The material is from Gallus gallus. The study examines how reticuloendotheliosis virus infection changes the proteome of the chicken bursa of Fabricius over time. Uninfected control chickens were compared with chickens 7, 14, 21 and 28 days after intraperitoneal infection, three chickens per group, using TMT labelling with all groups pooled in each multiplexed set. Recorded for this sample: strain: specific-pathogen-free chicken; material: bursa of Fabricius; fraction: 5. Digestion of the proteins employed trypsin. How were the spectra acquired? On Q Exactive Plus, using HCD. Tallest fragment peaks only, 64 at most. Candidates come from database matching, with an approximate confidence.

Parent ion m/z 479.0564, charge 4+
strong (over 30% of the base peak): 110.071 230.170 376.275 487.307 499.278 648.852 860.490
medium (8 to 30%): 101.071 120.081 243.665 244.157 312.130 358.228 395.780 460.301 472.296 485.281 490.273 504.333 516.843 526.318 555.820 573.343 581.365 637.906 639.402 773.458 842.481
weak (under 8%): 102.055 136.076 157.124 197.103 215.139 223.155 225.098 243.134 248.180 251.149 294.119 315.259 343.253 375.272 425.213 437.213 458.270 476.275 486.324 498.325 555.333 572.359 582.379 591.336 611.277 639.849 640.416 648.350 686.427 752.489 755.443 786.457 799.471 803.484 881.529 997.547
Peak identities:
- y1, 376.275
- y3++, 395.780
- y4++, 460.301
- y5++, 516.843
- y6++, 581.365
- y7++, 637.906
- b1, 358.228
- b3, 526.318
- b4, 639.402
- b5, 752.489
- b6, 881.529
- y6-H2O++, 572.359
- a3, 498.325
- imm(Q), 101.071
- imm(E), 102.055
- intact tag, 230.170
Putative peptide: [TMT6plex]-QPALLELEGK[TMT6plex]K[TMT6plex]
Reliability: 99%
Formula: C79[13C]12H156N17[15N]3O23
Monoisotopic mass: 1912.1966 Da
Share of listed intensity explained: 35%
Backbone bonds with an ion: 8 of 10
Organism: Gallus gallus
Probable second peptide in the scan: [TMT6plex]-IETLSSHIADIQK[TMT6plex], 4+, precursor 479.03. Ions: b2 472.296, y2 504.333, b3 573.343, b4 686.427, b5 773.458, y5 803.484, b6 860.490, b7 997.547